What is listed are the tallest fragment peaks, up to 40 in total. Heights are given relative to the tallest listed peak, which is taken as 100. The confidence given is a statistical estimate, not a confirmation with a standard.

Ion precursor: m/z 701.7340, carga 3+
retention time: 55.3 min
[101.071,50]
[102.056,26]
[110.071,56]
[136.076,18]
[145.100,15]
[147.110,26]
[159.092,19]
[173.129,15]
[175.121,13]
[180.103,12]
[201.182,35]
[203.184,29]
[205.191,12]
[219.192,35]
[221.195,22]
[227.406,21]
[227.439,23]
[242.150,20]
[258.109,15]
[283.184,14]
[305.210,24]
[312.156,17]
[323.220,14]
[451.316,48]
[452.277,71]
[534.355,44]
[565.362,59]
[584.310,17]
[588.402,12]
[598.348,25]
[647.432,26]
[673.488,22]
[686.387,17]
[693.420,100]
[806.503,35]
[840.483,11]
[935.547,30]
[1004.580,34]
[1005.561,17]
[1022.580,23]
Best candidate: [+304.2054]-FLQLESLQELM[+15.9949]K[+304.2054], high, 99%
Modified residues: an iTRAQ 8-plex tag on the N-terminus, oxidation on M11 and an iTRAQ 8-plex tag on K12; Mass error: -5.0 ppm; Backbone bonds with an ion: 9 of 11; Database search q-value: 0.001; Neutral mass: 2102.180 Da; Residues whose order the peaks leave open: L7-Q8, E9-L10
Matched peaks:
- 451.32: y1
- 598.35: y2
- 840.48: y4
- 452.28: b1
- 565.36: b2
- 693.42: b3
- 806.50: b4
- 935.55: b5
- 1022.58: b6
- 534.36: y2-CH4SO
- 647.43: y3-CH4SO
- 1004.58: b6-H2O
- 1005.56: b6-NH3
- 242.15: internal-LQ
- 258.11: internal-QE
- 101.07: imm. Q
- 102.06: imm. E
- 305.21: tag ion

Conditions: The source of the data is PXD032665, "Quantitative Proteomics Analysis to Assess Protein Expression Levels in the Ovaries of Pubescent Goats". Species sampled: Capra hircus. Sample conditions: strain: Anhui white goat; material: ovary; itraq mix: prepubertal and pubertal ovaries. The protein sample was treated with trypsin for digestion. Measurements were performed with Q Exactive HF as the instrument.